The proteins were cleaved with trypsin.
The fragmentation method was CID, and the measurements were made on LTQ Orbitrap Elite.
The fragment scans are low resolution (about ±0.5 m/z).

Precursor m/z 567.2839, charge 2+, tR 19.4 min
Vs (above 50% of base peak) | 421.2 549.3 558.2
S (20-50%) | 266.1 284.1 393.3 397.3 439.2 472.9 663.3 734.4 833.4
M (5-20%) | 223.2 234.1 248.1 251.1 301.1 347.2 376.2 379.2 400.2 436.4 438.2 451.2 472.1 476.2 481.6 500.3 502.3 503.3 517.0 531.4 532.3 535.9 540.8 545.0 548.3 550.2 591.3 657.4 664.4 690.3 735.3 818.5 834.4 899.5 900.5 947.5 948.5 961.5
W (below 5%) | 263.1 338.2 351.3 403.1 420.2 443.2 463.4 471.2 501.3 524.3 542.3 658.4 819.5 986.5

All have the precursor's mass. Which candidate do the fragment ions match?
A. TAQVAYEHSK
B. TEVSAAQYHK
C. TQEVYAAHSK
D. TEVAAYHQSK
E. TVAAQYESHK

Selected: A, TAQVAYEHSK. Matched b and y ions stand at 12 for A, 3 for B, 4 for C, 5 for D and 5 for E.

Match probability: 99%
Fragment annotation:
| m/z | ion |
|---|---|
| 234.1 | y2 |
| 500.3 | y4 |
| 663.3 | y5 |
| 734.4 | y6 |
| 833.4 | y7 |
| 961.5 | y8 |
| 481.6 | y8²⁺ |
| 301.1 | b3 |
| 400.2 | b4 |
| 471.2 | b5 |
| 284.1 | b3-NH3 |
| 558.2 | parent-H2O²⁺ |
| 501.3 | y4 M+1 |
| 664.4 | y5 M+1 |
| 735.3 | y6 M+1 |
| 834.4 | y7 M+1 |